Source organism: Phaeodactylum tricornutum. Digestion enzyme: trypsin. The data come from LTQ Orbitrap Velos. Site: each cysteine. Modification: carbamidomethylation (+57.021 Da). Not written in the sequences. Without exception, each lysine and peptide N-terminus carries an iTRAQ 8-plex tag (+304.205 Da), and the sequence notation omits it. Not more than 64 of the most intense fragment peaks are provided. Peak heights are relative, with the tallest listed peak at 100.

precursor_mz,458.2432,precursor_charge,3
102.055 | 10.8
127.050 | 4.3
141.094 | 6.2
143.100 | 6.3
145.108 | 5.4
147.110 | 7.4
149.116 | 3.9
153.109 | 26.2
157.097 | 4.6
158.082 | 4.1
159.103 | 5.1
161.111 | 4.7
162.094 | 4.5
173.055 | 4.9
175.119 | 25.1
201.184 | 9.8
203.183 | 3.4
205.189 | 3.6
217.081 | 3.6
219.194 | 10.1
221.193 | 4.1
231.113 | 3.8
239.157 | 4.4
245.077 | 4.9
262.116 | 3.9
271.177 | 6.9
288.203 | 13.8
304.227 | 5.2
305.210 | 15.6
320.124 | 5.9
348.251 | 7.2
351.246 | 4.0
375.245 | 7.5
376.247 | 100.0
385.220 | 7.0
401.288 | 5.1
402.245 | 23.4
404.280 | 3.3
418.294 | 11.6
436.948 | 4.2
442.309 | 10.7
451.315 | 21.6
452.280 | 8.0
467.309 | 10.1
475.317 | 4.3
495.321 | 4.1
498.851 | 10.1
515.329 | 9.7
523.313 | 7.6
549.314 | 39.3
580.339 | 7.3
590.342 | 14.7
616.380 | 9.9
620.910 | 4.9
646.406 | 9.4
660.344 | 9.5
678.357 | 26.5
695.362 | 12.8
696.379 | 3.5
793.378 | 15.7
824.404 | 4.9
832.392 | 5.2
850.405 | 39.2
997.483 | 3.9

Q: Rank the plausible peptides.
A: AFGDEFNLR
Confidence: 99%

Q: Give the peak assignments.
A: Imm-E = 102.055, int GD = 173.055, y1 = 175.119, int DE-CO = 217.081, int DE = 245.077, int FN = 262.116, y2-NH3 = 271.177, y2 = 288.203, cleaved tag = 305.210, int FGD = 320.124, a1 = 348.251, b1 = 376.247, y3-NH3 = 385.220, y3 = 402.245, a2 = 495.321, b2 = 523.313, y4 = 549.314, b3 = 580.339, y5-H2O = 660.344, y5 = 678.357, b4 = 695.362, y6 = 793.378, b5 = 824.404, y7-H2O = 832.392, y7 = 850.405

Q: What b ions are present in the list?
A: b1, b2, b3, b4 and b5.